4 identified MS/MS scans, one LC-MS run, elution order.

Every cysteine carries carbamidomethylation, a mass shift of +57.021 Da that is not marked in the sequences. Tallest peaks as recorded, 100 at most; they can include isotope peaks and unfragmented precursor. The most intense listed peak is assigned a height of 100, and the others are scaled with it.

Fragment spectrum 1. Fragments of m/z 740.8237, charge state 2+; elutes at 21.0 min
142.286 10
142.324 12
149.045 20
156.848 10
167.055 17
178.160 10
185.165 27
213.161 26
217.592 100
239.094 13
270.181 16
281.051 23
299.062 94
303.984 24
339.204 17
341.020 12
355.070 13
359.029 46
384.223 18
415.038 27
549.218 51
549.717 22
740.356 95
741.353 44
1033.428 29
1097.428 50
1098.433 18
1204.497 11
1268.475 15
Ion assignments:
m/z 1097.43: y9
m/z 549.22: y9 2+
m/z 1268.48: y11 +GN
m/z 213.16: b2 +VL
m/z 270.18: b3 +G
m/z 384.22: b4 +N
m/z 1033.43: y9-CH4SO
m/z 1204.50: y11-CH4SO
m/z 185.17: a2
m/z 549.72: y9 2+ M+1
m/z 1098.43: y9 M+1
Top hit: VLGNPSNEDM(ox)NM(ox)K
Confidence: fairly confident

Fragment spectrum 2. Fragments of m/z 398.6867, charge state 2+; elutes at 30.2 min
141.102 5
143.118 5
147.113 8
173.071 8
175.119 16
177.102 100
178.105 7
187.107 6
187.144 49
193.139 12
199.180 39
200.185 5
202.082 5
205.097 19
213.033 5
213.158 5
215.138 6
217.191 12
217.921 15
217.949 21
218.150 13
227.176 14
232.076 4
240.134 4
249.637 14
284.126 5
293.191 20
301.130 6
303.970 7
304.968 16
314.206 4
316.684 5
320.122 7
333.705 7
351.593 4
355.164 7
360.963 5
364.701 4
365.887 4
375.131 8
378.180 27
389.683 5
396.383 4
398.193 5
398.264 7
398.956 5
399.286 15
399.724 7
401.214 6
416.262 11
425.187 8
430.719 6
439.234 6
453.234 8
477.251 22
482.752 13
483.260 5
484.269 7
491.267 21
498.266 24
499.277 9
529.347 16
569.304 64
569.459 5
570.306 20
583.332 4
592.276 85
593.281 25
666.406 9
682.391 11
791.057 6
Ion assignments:
m/z 147.11: y1 +K
m/z 218.15: y2 +A
m/z 378.18: y3 +C
m/z 477.25: y4 +V
m/z 592.28: y5 +D
m/z 205.10: b2 +GF
m/z 320.12: b3 +D
m/z 177.10: a2
m/z 389.68: precursor-H2O 2+
m/z 375.13: DVC internal
m/z 178.11: a2 M+1
m/z 593.28: y5 M+1
Top hit: GFDVCAK
Confidence: fairly confident
Probable co-eluting peptide: IIAPPER, charge 2, m/z 398.24; its peaks: y1 175.12, b2 227.18, y3 401.21, y4 498.27, y5 569.30, y6 682.39

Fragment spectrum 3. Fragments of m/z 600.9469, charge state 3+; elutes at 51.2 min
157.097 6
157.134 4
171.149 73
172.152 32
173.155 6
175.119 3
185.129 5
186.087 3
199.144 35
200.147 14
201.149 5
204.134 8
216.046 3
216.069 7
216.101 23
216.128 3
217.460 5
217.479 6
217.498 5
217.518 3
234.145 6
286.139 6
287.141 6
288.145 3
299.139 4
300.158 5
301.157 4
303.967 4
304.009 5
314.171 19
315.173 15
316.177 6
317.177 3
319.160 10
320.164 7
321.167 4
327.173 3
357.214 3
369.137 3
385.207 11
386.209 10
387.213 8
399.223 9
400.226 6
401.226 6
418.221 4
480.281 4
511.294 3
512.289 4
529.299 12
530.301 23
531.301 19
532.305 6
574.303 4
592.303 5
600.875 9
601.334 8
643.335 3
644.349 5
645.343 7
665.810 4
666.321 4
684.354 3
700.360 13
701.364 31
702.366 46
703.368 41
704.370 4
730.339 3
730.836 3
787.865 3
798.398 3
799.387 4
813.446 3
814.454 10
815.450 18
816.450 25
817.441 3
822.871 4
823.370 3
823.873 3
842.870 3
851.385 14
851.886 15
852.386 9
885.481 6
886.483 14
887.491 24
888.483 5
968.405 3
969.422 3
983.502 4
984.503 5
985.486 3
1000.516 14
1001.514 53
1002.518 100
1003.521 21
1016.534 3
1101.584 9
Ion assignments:
m/z 234.15: y2 +SK
m/z 480.28: y4 +VF
m/z 665.81: y11 2+
m/z 730.34: y12 2+ +E
m/z 822.87: y14 2+ +AN
m/z 851.39: y15 2+ +G
m/z 157.10: b2 +VG
m/z 842.87: y15-NH3 2+
m/z 730.84: y12 2+ M+1
m/z 823.37: y14 2+ M+1
m/z 823.87: y14 2+ M+2
m/z 851.89: y15 2+ M+1
m/z 852.39: y15 2+ M+2
Top hit: VGANEFSKEDEDVFSK
Confidence: fairly confident

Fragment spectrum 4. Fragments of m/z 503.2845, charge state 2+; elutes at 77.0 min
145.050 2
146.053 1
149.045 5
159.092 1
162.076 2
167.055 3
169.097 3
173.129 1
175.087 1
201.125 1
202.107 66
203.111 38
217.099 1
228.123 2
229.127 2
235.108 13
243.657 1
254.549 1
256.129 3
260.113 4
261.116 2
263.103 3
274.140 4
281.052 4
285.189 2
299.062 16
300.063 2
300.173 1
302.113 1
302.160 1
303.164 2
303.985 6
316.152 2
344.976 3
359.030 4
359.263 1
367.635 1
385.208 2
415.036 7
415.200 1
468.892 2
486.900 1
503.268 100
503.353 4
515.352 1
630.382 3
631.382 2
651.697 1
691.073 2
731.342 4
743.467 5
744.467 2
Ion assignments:
m/z 359.26: y3 +LVK
m/z 515.35: y5 +GV
m/z 630.38: y6 +D
m/z 743.47: y7 +I
m/z 263.10: b2 +DF
m/z 235.11: a2
m/z 631.38: y6 M+1
m/z 744.47: y7 M+1
Top hit: DFIDGVLVK
Confidence: fairly confident

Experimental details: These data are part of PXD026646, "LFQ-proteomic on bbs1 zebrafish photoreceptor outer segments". In terms of species, the sample is from Danio rerio. Recorded for this sample: material: photoreceptor outer segments (retina); genotype: wild type sibling; time: adult, 5 months; extract: sucrose gradient enriched outer segments. The digesting enzyme was trypsin. Instrument = Q Exactive HF; fragmentation = HCD.